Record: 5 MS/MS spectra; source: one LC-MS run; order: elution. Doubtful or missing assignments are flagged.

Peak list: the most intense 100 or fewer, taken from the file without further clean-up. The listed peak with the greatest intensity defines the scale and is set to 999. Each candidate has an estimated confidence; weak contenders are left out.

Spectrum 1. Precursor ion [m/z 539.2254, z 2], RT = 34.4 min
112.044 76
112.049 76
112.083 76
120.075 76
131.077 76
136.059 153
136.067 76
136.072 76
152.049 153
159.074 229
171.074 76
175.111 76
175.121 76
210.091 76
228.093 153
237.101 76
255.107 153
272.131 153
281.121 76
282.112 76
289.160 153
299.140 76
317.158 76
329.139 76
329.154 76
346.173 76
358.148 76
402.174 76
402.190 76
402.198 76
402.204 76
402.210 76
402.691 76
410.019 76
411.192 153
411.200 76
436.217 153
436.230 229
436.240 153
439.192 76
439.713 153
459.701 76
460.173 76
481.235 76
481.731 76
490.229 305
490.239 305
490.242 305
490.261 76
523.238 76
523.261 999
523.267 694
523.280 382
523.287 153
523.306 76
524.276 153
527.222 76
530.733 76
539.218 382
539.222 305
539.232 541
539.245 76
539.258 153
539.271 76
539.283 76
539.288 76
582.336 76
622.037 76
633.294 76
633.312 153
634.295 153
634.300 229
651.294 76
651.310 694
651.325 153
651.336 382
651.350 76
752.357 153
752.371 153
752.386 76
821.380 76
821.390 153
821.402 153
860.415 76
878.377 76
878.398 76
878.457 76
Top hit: TGS[Phospho]TQSFNR, probability 98%
Modifications: phosphorylation on S3
Error: +6.9 ppm
Cleavages seen: 7 of 8
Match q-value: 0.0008
Source protein: RNA helicase (CHLRE_03g158750v5, A0A2K3DW82)
Residues: 65-73
Neutral mass: 1076.436 Da
Fragment matches: y4 at 523.261, precursor-H3PO4²⁺ at 490.229, precursor²⁺ at 539.222, b2 at 159.074, y3 at 436.230, y2-NH3 at 272.131, y2 at 289.160, y8-H3PO4²⁺ at 439.713, y5-H2O at 633.312, y5-NH3 at 634.295, y5 at 651.325, y6 at 752.371, y7-H3PO4 at 821.390, y1 at 175.121, y5-H2O²⁺ at 317.158, b4-H3PO4 at 329.139, y7-H3PO4²⁺ at 411.200, y8-H3PO4 at 878.398

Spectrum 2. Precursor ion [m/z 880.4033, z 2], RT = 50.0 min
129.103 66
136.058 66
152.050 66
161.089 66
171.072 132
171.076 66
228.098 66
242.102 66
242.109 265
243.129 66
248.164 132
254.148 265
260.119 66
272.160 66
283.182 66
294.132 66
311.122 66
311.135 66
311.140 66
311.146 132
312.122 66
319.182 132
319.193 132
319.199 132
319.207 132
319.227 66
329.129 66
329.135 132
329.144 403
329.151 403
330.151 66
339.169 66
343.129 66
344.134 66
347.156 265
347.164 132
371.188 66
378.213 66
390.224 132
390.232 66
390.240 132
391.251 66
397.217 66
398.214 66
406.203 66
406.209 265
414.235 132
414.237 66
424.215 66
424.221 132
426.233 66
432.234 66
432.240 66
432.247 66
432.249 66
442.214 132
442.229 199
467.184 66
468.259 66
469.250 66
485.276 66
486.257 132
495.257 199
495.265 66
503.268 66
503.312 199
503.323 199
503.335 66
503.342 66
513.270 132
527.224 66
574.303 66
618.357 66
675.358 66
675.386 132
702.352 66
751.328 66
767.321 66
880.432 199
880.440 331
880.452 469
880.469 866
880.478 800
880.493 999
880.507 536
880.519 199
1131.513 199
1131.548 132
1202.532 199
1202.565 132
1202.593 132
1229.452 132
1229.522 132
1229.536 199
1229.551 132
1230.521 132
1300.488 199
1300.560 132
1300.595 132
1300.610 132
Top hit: STASIAGNDS[Phospho]TGDLAATK, probability 80% / STASIAGNDST[Phospho]GDLAATK, probability 20%
Positional isomers that this scan does not fully resolve.
Source protein: Inositol hexakisphosphate and diphosphoinositol-pentakisphosphate kinase (CHLRE_03g185500v5, A0A2K3DY21)
Residues: 1519-1536
Neutral mass: 1758.792 Da
Fragment matches for the leading candidate: b4-H2O at 329.144, b3-H2O at 242.109, b4 at 347.156, b5-H2O at 442.229, y5 at 503.323, y12-H3PO4 at 1131.513, y2 at 248.164, y3 at 319.199, b6-H2O at 513.270, y13-H3PO4 at 1202.565, y12 at 1229.522, y12 isotope at 1230.521, y13 at 1300.560, y1-H2O at 129.103, a2 at 161.089, b2-H2O at 171.076, b3 at 260.119, internal-ASI at 272.160, b4-H2O isotope at 330.151, y4 at 390.232, y6 at 618.357, y7 at 675.358, b8 at 702.352

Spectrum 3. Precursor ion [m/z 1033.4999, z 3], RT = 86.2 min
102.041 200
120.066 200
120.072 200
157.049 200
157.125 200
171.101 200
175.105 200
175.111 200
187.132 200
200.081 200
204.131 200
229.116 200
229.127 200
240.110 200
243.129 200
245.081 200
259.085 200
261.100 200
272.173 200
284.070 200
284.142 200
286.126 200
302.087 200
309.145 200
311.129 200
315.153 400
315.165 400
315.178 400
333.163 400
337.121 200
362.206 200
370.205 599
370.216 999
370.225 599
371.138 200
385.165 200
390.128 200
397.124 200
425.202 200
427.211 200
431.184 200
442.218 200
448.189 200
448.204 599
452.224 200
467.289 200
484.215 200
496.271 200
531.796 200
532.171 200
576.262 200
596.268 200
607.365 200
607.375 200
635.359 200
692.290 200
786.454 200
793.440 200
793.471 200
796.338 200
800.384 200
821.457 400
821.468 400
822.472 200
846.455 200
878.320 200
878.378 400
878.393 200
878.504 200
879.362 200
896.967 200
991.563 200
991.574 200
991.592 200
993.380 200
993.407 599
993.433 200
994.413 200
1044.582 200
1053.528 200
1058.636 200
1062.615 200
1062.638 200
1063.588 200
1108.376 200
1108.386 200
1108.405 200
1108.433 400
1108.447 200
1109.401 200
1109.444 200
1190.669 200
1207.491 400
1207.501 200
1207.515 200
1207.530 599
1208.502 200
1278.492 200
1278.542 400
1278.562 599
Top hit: VNRPPAWGLAQQMEELAVDDGEDEDEGK, probability 90%
Modifications: none
Error: +27.2 ppm
Cleavages seen: 11 of 27
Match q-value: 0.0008
Source protein: non-specific serine/threonine protein kinase (CHLRE_05g232750v5, Q6UPR2)
Residues: 375-402
Neutral mass: 3097.478 Da
Fragment matches: b3 at 370.216, y4 at 448.204, y3-H2O at 315.165, b7 at 821.457, y2 at 204.131, y4-NH3 at 431.184, b9²⁺ at 496.271, b10²⁺ at 531.796, a6 at 607.365, b6 at 635.359, a7 at 793.440, y8 at 878.320, b9 at 991.563, y9 at 993.380, b10-H2O at 1044.582, b19²⁺ at 1053.528, y10 at 1108.386, y12 at 1278.492

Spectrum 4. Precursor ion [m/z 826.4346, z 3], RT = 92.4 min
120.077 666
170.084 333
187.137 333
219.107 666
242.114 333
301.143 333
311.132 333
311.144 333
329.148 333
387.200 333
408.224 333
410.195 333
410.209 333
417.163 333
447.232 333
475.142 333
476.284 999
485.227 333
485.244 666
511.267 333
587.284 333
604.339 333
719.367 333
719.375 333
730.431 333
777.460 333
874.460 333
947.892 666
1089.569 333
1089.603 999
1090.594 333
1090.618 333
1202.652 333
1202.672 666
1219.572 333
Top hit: [Acetyl]-AAGSVGVFATDEKIGSLLDQSITR, probability 90%
Modifications: acetylation on the N-terminus
Error: +0.4 ppm
Cleavages seen: 8 of 23
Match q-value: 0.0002
Neutral mass: 2476.282 Da
Fragment matches: y4 at 476.284, y10 at 1089.603, b6 at 485.244, y11 at 1202.672, b3 at 242.114, b4-H2O at 311.132, b4 at 329.148, y7-NH3²⁺ at 408.224, b5-H2O at 410.209, internal-ATDE at 417.163, y5 at 604.339, y6 at 719.367

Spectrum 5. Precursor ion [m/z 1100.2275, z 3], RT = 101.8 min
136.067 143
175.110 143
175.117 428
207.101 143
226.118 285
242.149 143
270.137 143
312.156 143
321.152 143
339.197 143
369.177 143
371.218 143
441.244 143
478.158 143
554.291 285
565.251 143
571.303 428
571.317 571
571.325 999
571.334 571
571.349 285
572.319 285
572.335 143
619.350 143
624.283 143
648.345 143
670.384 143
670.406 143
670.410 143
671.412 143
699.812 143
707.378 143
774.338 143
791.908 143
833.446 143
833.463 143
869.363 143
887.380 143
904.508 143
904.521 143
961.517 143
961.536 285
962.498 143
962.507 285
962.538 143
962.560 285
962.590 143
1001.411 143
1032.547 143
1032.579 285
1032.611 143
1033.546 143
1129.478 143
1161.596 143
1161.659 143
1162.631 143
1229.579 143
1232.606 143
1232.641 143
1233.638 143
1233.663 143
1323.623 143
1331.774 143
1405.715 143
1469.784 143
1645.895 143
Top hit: M[Oxidation]AGPDVGDQLEVLGALAGAADVAEAGAYVPLADR, probability 90%
Modifications: oxidation on M1
Error: +12.7 ppm
Cleavages seen: 9 of 33
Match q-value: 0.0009
Source protein: glutamate--tRNA ligase (CHLRE_07g313700v5, A0A2K3DII9)
Residues: 514-547
Neutral mass: 3297.661 Da
Fragment matches: y5 at 571.317, y1 at 175.117, internal-AGP at 226.118, y5-NH3 at 554.291, internal-LGA at 242.149, internal-PDV at 312.156, internal-GPDV at 369.177, y6 at 670.384, y7 at 833.446, b9-H2O at 869.363, y9 at 961.517, y10 at 1032.547, y10 isotope at 1033.546, b11 at 1129.478, y11 at 1161.596, y12 at 1232.641, y12 isotope at 1233.638, b13-H2O at 1323.623

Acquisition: The sample was obtained from Chlamydomonas reinhardtii. Phosphoproteomics of Chlamydomonas reinhardtii wild type and phototropin mutant cells to find kinases in the phototropin signaling pathway. Cells were dark acclimated and then exposed to blue light. The proteins had been digested by trypsin. Instrument of acquisition: TripleTOF 5600.